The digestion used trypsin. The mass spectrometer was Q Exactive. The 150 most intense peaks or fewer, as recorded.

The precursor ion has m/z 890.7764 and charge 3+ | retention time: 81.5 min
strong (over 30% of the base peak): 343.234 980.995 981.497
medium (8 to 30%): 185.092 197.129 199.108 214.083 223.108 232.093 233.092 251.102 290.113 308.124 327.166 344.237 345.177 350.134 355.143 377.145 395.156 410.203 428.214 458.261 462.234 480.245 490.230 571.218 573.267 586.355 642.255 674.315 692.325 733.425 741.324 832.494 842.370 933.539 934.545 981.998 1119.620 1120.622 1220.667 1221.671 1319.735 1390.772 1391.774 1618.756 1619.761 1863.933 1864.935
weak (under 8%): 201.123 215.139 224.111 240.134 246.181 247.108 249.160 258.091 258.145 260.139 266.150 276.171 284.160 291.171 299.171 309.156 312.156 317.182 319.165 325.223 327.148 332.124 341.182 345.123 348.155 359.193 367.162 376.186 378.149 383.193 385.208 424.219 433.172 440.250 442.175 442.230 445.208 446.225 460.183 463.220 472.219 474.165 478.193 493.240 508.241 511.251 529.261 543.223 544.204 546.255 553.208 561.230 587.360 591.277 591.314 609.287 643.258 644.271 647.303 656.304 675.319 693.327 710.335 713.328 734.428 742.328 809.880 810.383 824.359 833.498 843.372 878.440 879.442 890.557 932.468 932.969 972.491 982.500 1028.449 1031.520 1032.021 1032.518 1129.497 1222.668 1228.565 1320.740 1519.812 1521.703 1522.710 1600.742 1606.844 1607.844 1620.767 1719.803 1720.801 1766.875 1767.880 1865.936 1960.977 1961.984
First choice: YSGSLTTPPC[+57.0215]SEAVTWTVFKDPVK - 99%
Modifications: carbamidomethylation on C10
Formula: C121H184N28O38S
Error: +1.0 ppm
Share of listed intensity explained: 72%
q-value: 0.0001
Precursor neutral mass: 2669.307 Da
Fragment matches:
197.13: int. PV
199.11: int. TP
201.12: int. SL
214.08: int. SGS-H2O
215.14: int. LT
223.11: a(2)
224.11: a(2) isotope
232.09: int. SGS
233.09: b(2)-H2O
240.13: int. GSL-H2O
246.18: y(2)
251.10: b(2)
258.09: int. PC[+57.0215]
258.15: int. GSL
276.17: int. FK
290.11: b(3)-H2O
308.12: b(3)
312.16: int. DPV
325.22: y(3)-H2O
341.18: int. KDP
343.23: y(3)
344.24: y(3) isotope
345.12: int. PC[+57.0215]S
345.18: int. SGSL
355.14: int. PPC[+57.0215]
359.19: int. GSLT
367.16: a(4)
377.15: b(4)-H2O
378.15: b(4)-H2O isotope
395.16: b(4)
440.25: y(4)-H2O
442.18: int. PPC[+57.0215]S
458.26: y(4)
474.17: int. PC[+57.0215]SE
480.25: a(5)
490.23: b(5)-H2O
508.24: b(5)
571.22: int. PPC[+57.0215]SE
586.36: y(5)
587.36: y(5) isotope
591.28: b(6)-H2O
609.29: b(6)
642.26: int. PPC[+57.0215]SEA
643.26: int. PPC[+57.0215]SEA isotope
644.27: int. PC[+57.0215]SEAV
692.33: b(7)-H2O
693.33: b(7)-H2O isotope
710.34: b(7)
733.43: y(6)
734.43: y(6) isotope
832.49: y(7)
833.50: y(7) isotope
932.47: y(16)++
932.97: y(16)++ isotope
933.54: y(8)
934.55: y(8) isotope
972.49: y(17)-NH3++
981.00: y(17)++
981.50: y(17)++ isotope
982.00: y(17)++ 2nd isotope
982.50: y(17)++ 3rd isotope
1031.52: y(18)++
1032.02: y(18)++ isotope
1032.52: y(18)++ 2nd isotope
1119.62: y(9)
1120.62: y(9) isotope
1220.67: y(10)
1221.67: y(10) isotope
1222.67: y(10) 2nd isotope
1319.74: y(11)
1320.74: y(11) isotope
1390.77: y(12)
1391.77: y(12) isotope
1519.81: y(13)
1606.84: y(14)
1607.84: y(14) isotope
1766.88: y(15)
1767.88: y(15) isotope
1863.93: y(16)
1864.94: y(16) isotope
1865.94: y(16) 2nd isotope
1960.98: y(17)
1961.98: y(17) isotope